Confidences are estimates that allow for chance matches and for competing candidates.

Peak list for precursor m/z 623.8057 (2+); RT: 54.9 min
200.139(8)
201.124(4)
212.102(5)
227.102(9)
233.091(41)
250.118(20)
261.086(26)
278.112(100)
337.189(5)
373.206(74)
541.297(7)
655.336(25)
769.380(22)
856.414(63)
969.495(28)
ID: YNISNGGPAPEK
Posterior probability: 99%
Also possible: none in contention
Modified residues: none | Formula: C54H83N15O19 | Monoisotopic mass: 1245.5990 Da | Share of listed intensity explained: 88% | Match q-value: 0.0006 | Neutral mass: 1245.597 Da | Stretches of unproven order: Y1-N2, P8-A9, P10-K12
Annotation:
ion	m/z
b2	278.11
y3	373.21
y9	856.41
y10	969.50
b2-NH3	261.09
y7	655.34
y8	769.38
a2	250.12
PE internal	227.10
y5	541.30
GGP internal	212.10
IS internal	201.12

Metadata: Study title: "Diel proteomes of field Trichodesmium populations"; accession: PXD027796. Sample details: organism: Trichodesmium; material: colonies of mixed morphology; setting: open ocean surface, subtropical Atlantic; extract: SDS protein extract, tryptic digest. Digestion enzyme: trypsin. Instrument used: Q Exactive HF.